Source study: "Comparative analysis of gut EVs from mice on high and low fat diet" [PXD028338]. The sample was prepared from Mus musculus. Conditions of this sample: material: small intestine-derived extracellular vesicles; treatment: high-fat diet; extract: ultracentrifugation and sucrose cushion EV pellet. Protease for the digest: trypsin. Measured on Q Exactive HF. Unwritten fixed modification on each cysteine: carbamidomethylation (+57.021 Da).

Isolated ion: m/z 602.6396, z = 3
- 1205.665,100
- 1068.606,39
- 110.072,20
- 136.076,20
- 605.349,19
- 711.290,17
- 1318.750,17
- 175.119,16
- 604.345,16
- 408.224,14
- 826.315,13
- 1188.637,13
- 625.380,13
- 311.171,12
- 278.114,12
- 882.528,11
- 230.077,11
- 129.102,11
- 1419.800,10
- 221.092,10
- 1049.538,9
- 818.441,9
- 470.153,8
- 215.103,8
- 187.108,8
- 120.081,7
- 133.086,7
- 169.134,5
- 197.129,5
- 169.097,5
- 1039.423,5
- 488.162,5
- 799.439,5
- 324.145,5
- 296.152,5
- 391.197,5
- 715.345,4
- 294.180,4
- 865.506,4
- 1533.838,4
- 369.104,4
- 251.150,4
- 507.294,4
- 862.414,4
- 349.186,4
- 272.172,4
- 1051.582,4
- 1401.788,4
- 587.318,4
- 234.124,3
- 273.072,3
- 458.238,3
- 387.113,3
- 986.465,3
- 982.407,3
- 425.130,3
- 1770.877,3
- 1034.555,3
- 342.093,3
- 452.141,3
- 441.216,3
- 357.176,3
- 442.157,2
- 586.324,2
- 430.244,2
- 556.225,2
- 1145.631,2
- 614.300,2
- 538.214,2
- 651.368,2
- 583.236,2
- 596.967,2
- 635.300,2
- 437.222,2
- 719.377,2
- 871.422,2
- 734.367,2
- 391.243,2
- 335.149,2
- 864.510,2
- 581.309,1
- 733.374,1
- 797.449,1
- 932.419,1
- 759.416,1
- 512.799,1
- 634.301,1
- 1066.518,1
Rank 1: (fo)-EDNTIHWTRPQKPR
How sure: probable
Competing matches: none
PTMs: formylation on the N-terminus
Precursor error: +0.1 ppm
Matched intensity: 50%
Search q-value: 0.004
From protein: Alpha-2-macroglobulin (A2M, Q7SIH1)
Protein's organism: Bos taurus
Peak identities: 175.119 y1, 272.172 y2, 625.380 y5, 391.243 y6^2, 882.528 y7, 1068.606 y8, 1205.665 y9, 1318.750 y10, 1419.800 y11, 1533.838 y12, 273.072 b2, 387.113 b3, 488.162 b4, 864.510 y7-H2O, 865.506 y7-NH3, 1051.582 y8-NH3, 1188.637 y9-NH3, 651.368 y10-NH3^2, 1401.788 y11-H2O, 369.104 b3-H2O, 470.153 b4-H2O, 583.236 b5-H2O, 596.967 parent-NH3^3, 230.077 int. DN, 251.150 int. IH, 296.152 int. HW-CO, 324.145 int. HW, 110.072 imm. H